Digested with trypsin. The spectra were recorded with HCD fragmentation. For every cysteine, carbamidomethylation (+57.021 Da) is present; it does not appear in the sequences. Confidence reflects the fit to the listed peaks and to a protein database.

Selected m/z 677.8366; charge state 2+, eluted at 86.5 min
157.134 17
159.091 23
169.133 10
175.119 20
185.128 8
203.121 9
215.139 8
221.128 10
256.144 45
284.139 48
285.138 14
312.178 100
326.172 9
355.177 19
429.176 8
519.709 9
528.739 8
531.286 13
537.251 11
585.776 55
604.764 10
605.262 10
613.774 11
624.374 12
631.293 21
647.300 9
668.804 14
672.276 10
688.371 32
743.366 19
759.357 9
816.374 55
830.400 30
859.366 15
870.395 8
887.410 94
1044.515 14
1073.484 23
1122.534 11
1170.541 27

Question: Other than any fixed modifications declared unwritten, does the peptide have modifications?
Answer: Nope.

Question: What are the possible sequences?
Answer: ALPWAGQGFDHR
Probability: 0.99
Also possible: nothing close

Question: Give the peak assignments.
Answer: 157.134 a2, 159.091 immonium W, 175.119 y1, 185.128 b2, 256.144 int PW-CO, 284.139 int PW, 312.178 y2, 355.177 int PWA, 528.739 y9-NH3^2+, 537.251 y9^2+, 585.776 y10^2+, 631.293 y5, 759.357 y6, 816.374 y7, 887.410 y8, 1073.484 y9, 1170.541 y10

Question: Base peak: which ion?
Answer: It is y2 at m/z 312.178: the last 2 residues (HR), charge 1+.

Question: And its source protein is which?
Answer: Uroporphyrinogen decarboxylase (B9G79_02225, A0A1Z3N4R5, Bdellovibrio bacteriovorus), residues 246 to 257.